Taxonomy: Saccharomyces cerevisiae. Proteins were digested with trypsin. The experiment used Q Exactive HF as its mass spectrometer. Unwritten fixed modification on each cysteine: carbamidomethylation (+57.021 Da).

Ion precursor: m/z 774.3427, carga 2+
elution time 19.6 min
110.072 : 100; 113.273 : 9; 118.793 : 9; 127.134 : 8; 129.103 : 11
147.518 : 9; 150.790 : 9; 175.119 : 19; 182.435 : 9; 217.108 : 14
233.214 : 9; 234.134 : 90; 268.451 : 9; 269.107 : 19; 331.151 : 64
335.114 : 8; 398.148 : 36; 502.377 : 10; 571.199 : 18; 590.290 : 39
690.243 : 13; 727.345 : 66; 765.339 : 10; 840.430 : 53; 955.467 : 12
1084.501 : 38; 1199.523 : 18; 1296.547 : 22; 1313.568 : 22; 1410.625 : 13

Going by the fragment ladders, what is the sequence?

The precursor m/z of 774.3427 at charge 2+ translates to a neutral mass of 1546.671 Da.

y series, C-terminal residue first, counted from water plus a proton (19.018):
y1 175.119: +156.101 = R
y? 590.290: +415.171 = a gap, left open
y? 727.345: +137.055 = H
y? 840.430: +113.085 = L/I
y? 955.467: +115.037 = D
y? 1084.501: +129.034 = E
y? 1199.523: +115.022 = D
y? 1313.568: +114.045 = N
y? 1410.625: +97.057 = P
The gap from the last y ion to the whole peptide (MH+) is 137.05, which corresponds to H

These steps get as far as HPNDEDLH[gap 415.171]R, leaving the gaps open. Read L as L or I.

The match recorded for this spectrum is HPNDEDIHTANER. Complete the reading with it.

415.171 Da is TANE, whose residues add up to 415.170.
The peptide's calculated mass is 1546.676 Da.

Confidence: very strong
Ion assignments: imm(H) = 110.072 | y6 = 727.345 | b3-H2O = 331.151 | y7 = 840.430 | y5 = 590.290 | y9 = 1084.501 | y11-NH3 = 1296.547 | y11 = 1313.568 | y1 = 175.119 | y10 = 1199.523 | internal PNDED = 571.199 | b2-H2O = 217.108 | b6-H2O = 690.243 | y12 = 1410.625 | y8 = 955.467 | precursor-H2O^2+ = 765.339